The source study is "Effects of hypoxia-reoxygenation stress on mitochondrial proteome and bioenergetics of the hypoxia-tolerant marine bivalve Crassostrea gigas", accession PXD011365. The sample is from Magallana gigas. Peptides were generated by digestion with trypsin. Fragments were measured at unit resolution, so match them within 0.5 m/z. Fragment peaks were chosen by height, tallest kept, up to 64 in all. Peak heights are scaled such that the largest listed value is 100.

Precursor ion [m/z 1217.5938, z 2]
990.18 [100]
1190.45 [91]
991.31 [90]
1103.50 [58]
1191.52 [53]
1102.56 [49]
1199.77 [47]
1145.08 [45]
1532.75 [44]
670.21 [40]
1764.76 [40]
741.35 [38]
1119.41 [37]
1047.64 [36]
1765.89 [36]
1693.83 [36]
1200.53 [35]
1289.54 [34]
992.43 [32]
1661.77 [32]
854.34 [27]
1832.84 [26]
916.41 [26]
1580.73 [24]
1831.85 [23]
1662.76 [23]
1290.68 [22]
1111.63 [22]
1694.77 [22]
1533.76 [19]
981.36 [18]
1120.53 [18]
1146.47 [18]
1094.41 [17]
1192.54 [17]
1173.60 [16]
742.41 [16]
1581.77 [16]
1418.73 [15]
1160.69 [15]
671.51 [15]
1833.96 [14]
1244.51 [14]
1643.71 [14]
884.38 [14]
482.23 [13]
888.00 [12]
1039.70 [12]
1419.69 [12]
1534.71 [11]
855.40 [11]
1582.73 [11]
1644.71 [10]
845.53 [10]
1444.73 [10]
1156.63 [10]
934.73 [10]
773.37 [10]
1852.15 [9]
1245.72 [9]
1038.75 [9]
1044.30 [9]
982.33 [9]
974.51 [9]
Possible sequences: {"LVQDFGLENEVAQHLASTYGDK": 0.99}
Monoisotopic mass: 2433.1812 Da
Precursor mass error: -3.4 ppm
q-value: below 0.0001
Precursor neutral mass: 2433.173 Da
Stretches of unproven order: L1-V2, Q13-H14, S17-T18, Y19-K22
Peak labels:
| m/z | ion |
|---|---|
| 482.23 | y4 |
| 670.21 | y6 |
| 741.35 | y7 |
| 854.34 | y8 |
| 1119.41 | y10 |
| 1190.45 | y11 |
| 1289.54 | y12 |
| 1418.73 | y13 |
| 1532.75 | y14 |
| 1661.77 | y15 |
| 888.00 | y16^2 |
| 1831.85 | y17 |
| 916.41 | y17^2 |
| 990.18 | y18^2 |
| 1047.64 | y19^2 |
| 1111.63 | y20^2 |
| 773.37 | b7 |
| 1244.51 | b11 |
| 1580.73 | b14 |
| 1693.83 | b15 |
| 1764.76 | b16 |
| 1643.71 | y15-H2O |
| 884.38 | b8-H2O |
| 742.41 | y7 isotope |
| 855.40 | y8 isotope |
| 1120.53 | y10 isotope |
| 1191.52 | y11 isotope |
| 1290.68 | y12 isotope |
| 1419.69 | y13 isotope |
| 1533.76 | y14 isotope |
| 1581.77 | b14 isotope |
| 1644.71 | y15-H2O isotope |
| 1662.76 | y15 isotope |
| 1694.77 | b15 isotope |
| 1765.89 | b16 isotope |
| 1832.84 | y17 isotope |